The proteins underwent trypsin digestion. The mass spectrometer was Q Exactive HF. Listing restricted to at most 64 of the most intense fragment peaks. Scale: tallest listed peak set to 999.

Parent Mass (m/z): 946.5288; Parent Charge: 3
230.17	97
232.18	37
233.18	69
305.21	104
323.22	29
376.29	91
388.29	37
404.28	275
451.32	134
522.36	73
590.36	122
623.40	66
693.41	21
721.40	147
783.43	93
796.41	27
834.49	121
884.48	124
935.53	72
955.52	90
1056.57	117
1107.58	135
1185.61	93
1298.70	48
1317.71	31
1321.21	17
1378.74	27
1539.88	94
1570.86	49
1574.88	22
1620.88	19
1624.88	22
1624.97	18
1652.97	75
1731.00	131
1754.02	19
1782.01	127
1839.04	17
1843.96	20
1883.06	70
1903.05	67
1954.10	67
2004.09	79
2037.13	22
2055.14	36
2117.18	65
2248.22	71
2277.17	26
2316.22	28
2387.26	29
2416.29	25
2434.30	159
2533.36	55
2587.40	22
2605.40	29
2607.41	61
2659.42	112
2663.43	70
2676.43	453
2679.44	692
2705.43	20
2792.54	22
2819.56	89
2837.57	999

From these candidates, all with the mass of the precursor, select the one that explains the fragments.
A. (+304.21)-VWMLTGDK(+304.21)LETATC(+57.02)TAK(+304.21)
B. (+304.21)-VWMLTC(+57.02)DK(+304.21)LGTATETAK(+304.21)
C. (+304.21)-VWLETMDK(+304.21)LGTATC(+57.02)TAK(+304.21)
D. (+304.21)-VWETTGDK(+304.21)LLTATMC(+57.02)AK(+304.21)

A, which is (+304.21)-VWMLTGDK(+304.21)LETATC(+57.02)TAK(+304.21).

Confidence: 99%
Fragment ions: 305.21 (whole tag) | 376.29 (a1) | 404.28 (b1) | 451.32 (y1) | 522.36 (y2) | 590.36 (b2) | 623.40 (y3) | 693.41 (a3) | 721.40 (b3) | 783.43 (y4) | 834.49 (b4) | 884.48 (y5) | 935.53 (b5) | 955.52 (y6) | 1056.57 (y7) | 1107.58 (b7) | 1185.61 (y8) | 1298.70 (y9) | 1539.88 (b8) | 1624.97 (a9) | 1652.97 (b9) | 1731.00 (y10) | 1754.02 (a10) | 1782.01 (b10) | 1883.06 (b11) | 1903.05 (y12) | 1954.10 (b12) | 2004.09 (y13) | 2037.13 (b13-H2O) | 2055.14 (b13) | 2117.18 (y14) | 2248.22 (y15) | 2316.22 (b15) | 2387.26 (b16) | 2416.29 (y16-H2O) | 2434.30 (y16) | 2837.57 (parent)